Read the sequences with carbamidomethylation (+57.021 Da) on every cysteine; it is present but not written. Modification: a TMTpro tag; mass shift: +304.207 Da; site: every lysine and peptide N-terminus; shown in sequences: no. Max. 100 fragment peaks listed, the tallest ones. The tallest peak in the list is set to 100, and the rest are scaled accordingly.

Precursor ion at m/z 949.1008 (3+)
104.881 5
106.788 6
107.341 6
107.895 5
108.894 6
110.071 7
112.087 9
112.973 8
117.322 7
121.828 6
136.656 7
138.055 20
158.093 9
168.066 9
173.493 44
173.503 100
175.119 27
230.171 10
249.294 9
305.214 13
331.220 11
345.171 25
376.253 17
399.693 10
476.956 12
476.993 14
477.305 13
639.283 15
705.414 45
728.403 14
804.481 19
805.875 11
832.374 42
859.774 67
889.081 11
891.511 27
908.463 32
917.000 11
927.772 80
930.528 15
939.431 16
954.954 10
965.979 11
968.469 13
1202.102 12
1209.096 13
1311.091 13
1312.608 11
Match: SM(ox)SQVDVDSGIENMEVDENDRR
Estimated probability: 0.90
Other contenders: n/a
Chemical formula: C106[13C]7H186N32[15N]2O47S2; Theoretical neutral mass: 2844.2827 Da; Precursor error: -0.7 ppm
Ion assignments: {"927.77": "parent-CH4SO+++", "832.37": "y14++", "175.12": "y1", "345.17": "y5++", "939.43": "y16++", "639.28": "y10++", "305.21": "whole tag", "968.47": "b6", "331.22": "y2", "112.09": "imm. R-NH3", "158.09": "y1-NH3"}

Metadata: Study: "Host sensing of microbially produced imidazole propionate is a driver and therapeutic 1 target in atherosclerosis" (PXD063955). The material is from Mus musculus. The proteins underwent trypsin digestion. The peptide ions were fragmented by HCD; the mass spectrometer was Orbitrap Fusion.